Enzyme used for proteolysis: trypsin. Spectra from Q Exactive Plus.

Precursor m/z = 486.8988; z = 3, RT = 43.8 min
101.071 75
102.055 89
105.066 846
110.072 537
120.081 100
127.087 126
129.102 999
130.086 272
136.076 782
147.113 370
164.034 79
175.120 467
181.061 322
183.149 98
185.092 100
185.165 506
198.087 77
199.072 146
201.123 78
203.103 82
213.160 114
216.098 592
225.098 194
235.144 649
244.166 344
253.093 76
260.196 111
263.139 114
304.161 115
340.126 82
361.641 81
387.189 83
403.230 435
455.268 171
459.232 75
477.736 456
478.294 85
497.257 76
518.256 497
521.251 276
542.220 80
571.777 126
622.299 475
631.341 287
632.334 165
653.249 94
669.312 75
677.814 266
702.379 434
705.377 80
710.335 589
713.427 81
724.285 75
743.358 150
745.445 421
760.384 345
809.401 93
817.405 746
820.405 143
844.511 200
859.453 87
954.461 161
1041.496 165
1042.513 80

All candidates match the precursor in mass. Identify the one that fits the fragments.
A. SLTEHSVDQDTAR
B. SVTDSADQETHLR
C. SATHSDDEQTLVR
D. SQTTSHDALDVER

Which one? D, SQTTSHDALDVER. Ion types: b and y; matched: 2 for A, 1 for B, 1 for C and 14 for D.

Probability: 99%
Peak annotations: 175.120 is y_1, 304.161 is y_2, 403.230 is y_3, 518.256 is y_4, 631.341 is y_5, 702.379 is y_6, 817.405 is y_7, 954.461 is y_8, 477.736 is y_8++, 1041.496 is y_9, 521.251 is y_9++, 571.777 is y_10++, 622.299 is y_11++, 216.098 is b_2, 677.814 is y_12-NH3++, 198.087 is b_2-H2O, 199.072 is b_2-NH3, 340.126 is SHD internal, 101.071 is immonium Q, 102.055 is immonium E, 110.072 is immonium H